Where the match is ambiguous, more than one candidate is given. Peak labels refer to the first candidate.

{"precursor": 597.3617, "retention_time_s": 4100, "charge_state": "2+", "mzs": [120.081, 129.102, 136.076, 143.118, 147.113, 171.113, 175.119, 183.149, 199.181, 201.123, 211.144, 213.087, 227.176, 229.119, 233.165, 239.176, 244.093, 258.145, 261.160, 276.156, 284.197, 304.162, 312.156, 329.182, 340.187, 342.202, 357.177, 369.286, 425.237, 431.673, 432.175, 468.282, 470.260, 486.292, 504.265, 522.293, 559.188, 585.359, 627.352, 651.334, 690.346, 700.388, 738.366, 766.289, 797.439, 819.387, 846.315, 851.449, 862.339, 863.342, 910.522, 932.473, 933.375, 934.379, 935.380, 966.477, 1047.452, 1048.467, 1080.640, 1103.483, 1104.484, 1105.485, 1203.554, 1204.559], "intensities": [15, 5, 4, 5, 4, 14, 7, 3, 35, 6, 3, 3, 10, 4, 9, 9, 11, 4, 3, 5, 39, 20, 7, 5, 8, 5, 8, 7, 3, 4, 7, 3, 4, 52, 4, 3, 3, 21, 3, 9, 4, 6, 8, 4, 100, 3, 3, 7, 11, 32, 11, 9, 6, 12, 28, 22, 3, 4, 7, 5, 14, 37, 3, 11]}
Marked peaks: 129.102 (y1-18); 143.118 (a2); 147.113 (y1); 171.113 (b2); 258.145 (y2-18); 276.156 (y2); 284.197 (b3); 312.156 (PDV internal); 340.187 (PLE internal); 425.237 (LPDV internal); 468.282 (y4-18); 486.292 (y4); 522.293 (PDVPL internal); 585.359 (y5); 700.388 (y6); 797.439 (y7); 910.522 (y8); 1080.640 (y10)
Interpretation: IGLLPDVPLEK (99%)
PTMs: none; Molecular formula: C56H96N12O16; Calculated monoisotopic mass: 1192.7067 Da; Explained intensity: 41%; Backbone bonds with an ion: 9 of 10; Precursor neutral mass: 1192.709 Da; Residues the ladder does not order: P8-L9
Probable second peptide in the scan: LLDLSFDEIK, 2+, precursor 596.83. Ions: 227.176 (b2); 342.202 (b3); 504.265 (y4); 651.334 (y5); 738.366 (y6); 851.449 (y7); 966.477 (y8)

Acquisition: Proteolysis was carried out with trypsin. The instrument used was Orbitrap Exploris 480.